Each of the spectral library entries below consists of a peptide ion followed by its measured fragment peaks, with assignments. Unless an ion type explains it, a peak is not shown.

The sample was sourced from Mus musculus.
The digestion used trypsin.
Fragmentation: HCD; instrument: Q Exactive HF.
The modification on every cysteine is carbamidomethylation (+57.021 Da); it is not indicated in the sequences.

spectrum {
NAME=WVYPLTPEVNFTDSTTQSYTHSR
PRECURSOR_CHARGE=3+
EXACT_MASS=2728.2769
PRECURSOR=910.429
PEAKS
120.080, 10 = Imm-F
136.075, 17 = Imm-Y
159.091, 17 = Imm-W
175.118, 9 = y1
183.148, 17 = PL-CO internal
199.106, 7 = TP internal
211.143, 21 = PL internal
227.101, 18 = PE internal
233.127, 6 = YP-CO internal
258.159, 100 = a2
261.122, 9 = YP internal
262.150, 11 = y2
286.153, 67 = b2
294.181, 7 = PLT-H2O internal
312.190, 25 = PLT internal
326.171, 11 = PEV internal
399.209, 10 = y3
440.212, 7 = PEVN internal
449.216, 6 = b3
475.253, 10 = YPLT internal
500.254, 14 = y4
663.317, 8 = y5
750.348, 20 = y6
878.406, 12 = y7
979.458, 13 = y8
985.445, 19 = y17^2
1035.976, 8 = y18^2
1080.502, 7 = y9
1141.042, 8 = y20^2
1167.530, 15 = y10
1282.562, 15 = y11
1383.606, 20 = y12
1530.676, 10 = y13
1644.711, 16 = y14
1969.884, 13 = y17
}
Estimated probability: 0.99

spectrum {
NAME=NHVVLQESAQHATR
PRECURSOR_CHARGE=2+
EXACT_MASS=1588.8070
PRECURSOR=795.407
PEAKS
158.091, 7 = y1-NH3
175.118, 31 = y1
209.138, 3 = HV-CO internal
224.112, 6 = a2
235.082, 41 = b2-NH3
237.133, 4 = HV internal
252.108, 100 = b2
276.165, 3 = y2
333.165, 7 = b3-H2O
334.148, 13 = b3-NH3
347.201, 6 = y3
351.176, 61 = b3
433.216, 8 = b4-NH3
450.242, 20 = b4
563.325, 4 = b5
770.385, 12 = y7
899.427, 15 = y8
1027.486, 30 = y9
1140.572, 38 = y10
1239.633, 53 = y11
1338.704, 26 = y12
}
Estimated probability: 0.99